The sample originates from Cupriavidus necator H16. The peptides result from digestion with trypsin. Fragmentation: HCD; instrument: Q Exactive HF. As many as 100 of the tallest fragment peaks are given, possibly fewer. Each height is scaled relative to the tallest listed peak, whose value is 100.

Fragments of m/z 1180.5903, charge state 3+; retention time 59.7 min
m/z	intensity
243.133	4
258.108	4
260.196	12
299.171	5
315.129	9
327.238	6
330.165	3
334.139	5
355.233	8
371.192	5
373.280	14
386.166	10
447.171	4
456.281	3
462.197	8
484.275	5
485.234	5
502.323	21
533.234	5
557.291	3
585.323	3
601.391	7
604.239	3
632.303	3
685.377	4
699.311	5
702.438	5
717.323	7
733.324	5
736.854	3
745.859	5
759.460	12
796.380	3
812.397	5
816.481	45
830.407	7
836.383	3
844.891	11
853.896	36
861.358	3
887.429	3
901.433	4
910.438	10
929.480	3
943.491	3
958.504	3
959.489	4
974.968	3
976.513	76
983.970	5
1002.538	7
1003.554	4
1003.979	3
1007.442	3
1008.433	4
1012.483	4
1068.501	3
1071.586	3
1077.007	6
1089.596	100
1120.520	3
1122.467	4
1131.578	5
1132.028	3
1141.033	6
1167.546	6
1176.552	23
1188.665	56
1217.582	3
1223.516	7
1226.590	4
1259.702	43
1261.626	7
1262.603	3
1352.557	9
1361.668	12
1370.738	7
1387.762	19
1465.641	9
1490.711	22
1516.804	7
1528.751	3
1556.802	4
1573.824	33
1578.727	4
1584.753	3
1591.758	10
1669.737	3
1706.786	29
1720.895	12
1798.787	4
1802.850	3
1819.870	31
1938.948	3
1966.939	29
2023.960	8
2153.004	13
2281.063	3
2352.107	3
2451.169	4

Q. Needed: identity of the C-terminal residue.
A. Lysine [K].

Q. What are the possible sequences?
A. AGIIETNFREETETDLFGEQAVLC[+57.0215]GGTVELIK
Certainty: 99%

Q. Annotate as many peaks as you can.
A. 1089.60 y10, 976.51 y9, 1188.67 y11, 816.48 y8, 1259.70 y12, 853.90 b15++, 1573.82 y15, 1819.87 b16, 1706.79 b15, 1966.94 b17, 1176.55 b21++, 1490.71 b13, 502.32 y4, 1387.76 y13, 373.28 y3, 2153.00 b19, 1720.90 y16, 759.46 y7, 1361.67 b12, 260.20 y2, 844.89 b15-H2O++, 910.44 b16++, 1591.76 b14, 386.17 int GEQA, 315.13 int GEQ, 2023.96 b18, 462.20 int FGEQ, 355.23 b4, 1370.74 y13-NH3, 601.39 y5, 1002.54 b9, 1516.80 y14, 1167.55 b21-H2O++, 1077.01 b19++, 327.24 a4, 1141.03 b20++, 484.28 b5, 702.44 y6, 334.14 int FGE, 1131.58 b10, 745.86 b13++, 983.97 b17++, 299.17 int QAV, 901.43 b16-H2O++, 1556.80 y15-NH3, 447.17 int TETD, 959.49 y9-NH3, 243.13 int IE, 258.11 int EQ, 685.38 y13-H2O++, 1012.48 b18++, 2451.17 b22, 974.97 b17-H2O++, 1132.03 b20-H2O++, 1071.59 y10-H2O, 1938.95 a17, 796.38 b14++, 2281.06 b20, 1584.75 y28-NH3++, 456.28 a5, 1528.75 y27++, 1217.58 b22-NH3++, 1003.98 b18-NH3++, 330.17 int TDL, 557.29 b10-H2O++, 1802.85 b16-NH3, 2352.11 b21, 958.50 y9-H2O, 736.85 b13-H2O++, 585.32 b6

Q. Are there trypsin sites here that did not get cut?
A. The peptide has 1, after R9.